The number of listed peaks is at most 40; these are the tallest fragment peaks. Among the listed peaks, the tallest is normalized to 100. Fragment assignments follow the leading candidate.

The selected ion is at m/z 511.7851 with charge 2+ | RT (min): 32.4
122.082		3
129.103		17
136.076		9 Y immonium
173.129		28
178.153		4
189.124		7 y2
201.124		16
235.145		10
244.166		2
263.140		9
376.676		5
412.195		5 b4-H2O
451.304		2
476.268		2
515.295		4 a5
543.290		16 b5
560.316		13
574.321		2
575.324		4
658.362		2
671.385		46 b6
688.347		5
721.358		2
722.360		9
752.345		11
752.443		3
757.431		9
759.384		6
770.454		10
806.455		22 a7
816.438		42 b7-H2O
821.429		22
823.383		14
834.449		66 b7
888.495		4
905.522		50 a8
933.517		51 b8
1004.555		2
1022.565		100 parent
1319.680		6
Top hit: RESGLKYVA
Est. probability: 98%
Modifications: none
Chemical formula: C45H75N13O14
Calculated mass: 1021.5556 Da
Precursor error: +0.0 ppm
Backbone bonds with an ion: 4 of 8
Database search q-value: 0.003
Protein: Flavin reductase (NADPH) (BLVRB, P30043)
Measured neutral mass: 1021.556 Da

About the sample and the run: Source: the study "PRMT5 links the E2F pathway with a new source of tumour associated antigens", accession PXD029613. In terms of species, the sample is from Homo sapiens. Sample details: strain: HCT116; material: colon cancer cells. The spectra come from peptides that were not subjected to protease digestion. The instrument in this experiment was Orbitrap Fusion Lumos.